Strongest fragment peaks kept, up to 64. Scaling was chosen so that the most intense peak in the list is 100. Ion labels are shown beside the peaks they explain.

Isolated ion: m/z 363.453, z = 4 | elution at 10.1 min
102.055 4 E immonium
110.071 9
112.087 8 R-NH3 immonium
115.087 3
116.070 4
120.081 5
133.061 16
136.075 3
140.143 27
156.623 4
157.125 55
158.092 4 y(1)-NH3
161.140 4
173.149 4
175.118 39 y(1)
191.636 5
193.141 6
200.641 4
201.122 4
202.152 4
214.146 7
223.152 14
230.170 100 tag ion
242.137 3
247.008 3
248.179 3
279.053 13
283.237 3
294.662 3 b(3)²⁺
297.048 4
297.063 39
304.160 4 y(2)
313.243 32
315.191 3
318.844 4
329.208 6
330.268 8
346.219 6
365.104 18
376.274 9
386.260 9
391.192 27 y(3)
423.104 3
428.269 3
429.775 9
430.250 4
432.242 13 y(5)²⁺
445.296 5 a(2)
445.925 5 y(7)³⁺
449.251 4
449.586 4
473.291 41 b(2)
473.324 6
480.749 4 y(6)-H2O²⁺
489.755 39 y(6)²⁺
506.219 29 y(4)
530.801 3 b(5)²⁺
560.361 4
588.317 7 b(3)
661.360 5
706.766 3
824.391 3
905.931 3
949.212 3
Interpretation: DK(+229.16)DK(+229.16)DSER
Probability correct: 99%
Competing matches: none in contention
Modified residues: a TMT 6/10/11-plex tag on K2 and a TMT 6/10/11-plex tag on K4 | Backbone bonds with an ion: 7 of 7 | From protein: Rho GTPase-activating protein 12a isoform X1 (arhgap12a, A0A8M9QA49) | Taxon: Danio rerio

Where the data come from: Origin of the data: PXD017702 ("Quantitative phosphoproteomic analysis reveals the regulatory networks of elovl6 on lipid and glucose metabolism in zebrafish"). Species: Danio rerio. Recorded for this sample: material: liver; extract: IMAC phosphopeptide enrichment; tmt mix: wild type and elovl6 knockout livers. The sample was digested using trypsin. Instrument: Q Exactive Plus; fragmentation: HCD.